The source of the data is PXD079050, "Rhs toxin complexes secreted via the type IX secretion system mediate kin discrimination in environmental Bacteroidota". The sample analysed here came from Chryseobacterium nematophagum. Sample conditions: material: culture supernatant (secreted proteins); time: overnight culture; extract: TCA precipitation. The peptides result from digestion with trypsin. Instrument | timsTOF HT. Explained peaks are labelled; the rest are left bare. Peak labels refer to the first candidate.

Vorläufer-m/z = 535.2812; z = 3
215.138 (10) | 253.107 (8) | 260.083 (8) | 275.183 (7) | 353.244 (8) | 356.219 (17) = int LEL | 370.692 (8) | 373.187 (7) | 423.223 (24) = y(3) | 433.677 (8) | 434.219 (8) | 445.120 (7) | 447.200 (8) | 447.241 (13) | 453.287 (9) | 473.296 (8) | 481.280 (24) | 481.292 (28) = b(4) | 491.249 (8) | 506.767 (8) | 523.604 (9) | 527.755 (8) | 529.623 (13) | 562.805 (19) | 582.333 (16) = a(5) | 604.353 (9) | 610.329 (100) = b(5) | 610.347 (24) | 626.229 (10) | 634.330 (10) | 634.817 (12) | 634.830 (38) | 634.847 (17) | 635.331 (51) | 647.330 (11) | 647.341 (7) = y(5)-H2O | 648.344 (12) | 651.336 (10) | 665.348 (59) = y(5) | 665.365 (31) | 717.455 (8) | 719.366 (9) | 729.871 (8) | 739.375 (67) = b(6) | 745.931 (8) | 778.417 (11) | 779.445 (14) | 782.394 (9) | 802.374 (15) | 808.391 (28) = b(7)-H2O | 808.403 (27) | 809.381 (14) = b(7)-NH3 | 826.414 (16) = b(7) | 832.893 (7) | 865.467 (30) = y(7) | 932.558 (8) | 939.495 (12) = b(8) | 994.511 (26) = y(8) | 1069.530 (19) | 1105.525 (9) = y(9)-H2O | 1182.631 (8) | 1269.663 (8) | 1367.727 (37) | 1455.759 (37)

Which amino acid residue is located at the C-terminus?
The residue is lysine (K).

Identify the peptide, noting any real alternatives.
  NRPIEESLELFEK, confident

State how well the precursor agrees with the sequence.
The deviation from the calculated m/z of 535.2824 is -2.2 ppm.